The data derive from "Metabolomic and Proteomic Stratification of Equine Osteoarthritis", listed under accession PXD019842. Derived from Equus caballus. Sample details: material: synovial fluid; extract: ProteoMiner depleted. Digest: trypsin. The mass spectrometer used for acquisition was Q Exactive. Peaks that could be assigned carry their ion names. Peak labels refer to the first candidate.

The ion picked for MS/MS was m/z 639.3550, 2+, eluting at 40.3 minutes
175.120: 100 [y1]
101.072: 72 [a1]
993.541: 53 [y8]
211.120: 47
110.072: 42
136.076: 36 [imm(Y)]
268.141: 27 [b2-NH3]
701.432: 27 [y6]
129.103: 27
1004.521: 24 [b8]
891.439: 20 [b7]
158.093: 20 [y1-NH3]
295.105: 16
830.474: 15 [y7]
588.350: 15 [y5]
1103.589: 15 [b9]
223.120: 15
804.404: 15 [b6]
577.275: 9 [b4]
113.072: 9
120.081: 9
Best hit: [Carbamidomethyl]-ARYEINSLVR - likely